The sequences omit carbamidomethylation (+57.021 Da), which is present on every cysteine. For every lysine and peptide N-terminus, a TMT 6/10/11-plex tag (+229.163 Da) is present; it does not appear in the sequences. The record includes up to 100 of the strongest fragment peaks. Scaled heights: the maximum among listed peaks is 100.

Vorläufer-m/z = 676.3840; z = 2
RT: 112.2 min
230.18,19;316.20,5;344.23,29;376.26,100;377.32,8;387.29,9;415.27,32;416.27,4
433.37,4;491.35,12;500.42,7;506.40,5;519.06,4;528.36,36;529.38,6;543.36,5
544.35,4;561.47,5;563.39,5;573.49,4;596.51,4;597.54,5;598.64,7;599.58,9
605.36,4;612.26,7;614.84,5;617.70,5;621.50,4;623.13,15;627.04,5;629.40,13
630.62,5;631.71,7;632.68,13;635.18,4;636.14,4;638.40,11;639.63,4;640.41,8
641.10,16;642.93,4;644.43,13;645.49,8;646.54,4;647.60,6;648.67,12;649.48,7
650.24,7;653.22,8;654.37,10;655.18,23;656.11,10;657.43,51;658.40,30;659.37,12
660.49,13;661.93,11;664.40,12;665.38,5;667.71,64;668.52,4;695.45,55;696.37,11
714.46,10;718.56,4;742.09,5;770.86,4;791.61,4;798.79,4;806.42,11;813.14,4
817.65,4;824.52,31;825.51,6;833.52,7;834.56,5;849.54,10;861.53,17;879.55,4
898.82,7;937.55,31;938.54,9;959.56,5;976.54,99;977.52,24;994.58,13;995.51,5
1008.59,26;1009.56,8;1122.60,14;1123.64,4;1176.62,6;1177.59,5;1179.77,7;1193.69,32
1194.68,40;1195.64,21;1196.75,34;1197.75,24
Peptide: NALEGFDK (very high, 99%)
Modifications: only the fixed ones
Molecular formula: C55[13C]8H100N12[15N]2O18
Error: -1.1 ppm
Explained intensity: 53%
Bonds covered: 7 of 7
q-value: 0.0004
Organism: Mus musculus
Explained peaks: [(316.20, "a1"), (344.23, "b1"), (376.26, "y1"), (377.32, "y1 13C"), (387.29, "a2"), (415.27, "b2"), (416.27, "b2 13C"), (491.35, "y2"), (500.42, "a3"), (528.36, "b3"), (529.38, "b3 13C"), (629.40, "a4"), (638.40, "y3"), (640.41, "b4-NH3"), (657.43, "b4"), (667.71, "parent-H2O^2"), (695.45, "y4"), (714.46, "b5"), (806.42, "y5-H2O"), (824.52, "y5"), (825.51, "y5 13C"), (833.52, "a6"), (861.53, "b6"), (937.55, "y6"), (938.54, "y6 13C"), (959.56, "b7-NH3"), (976.54, "b7"), (977.52, "b7 13C"), (1008.59, "y7"), (1009.56, "y7 13C")]

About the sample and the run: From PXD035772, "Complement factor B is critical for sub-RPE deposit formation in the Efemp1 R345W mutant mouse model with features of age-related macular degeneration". In terms of species, the sample is from Mus musculus. Peptides were produced with trypsin as the protease. Fragmentation was carried out by CID, with Orbitrap Fusion Lumos as the instrument. Low-resolution MS/MS; allow 0.5 m/z on fragment masses.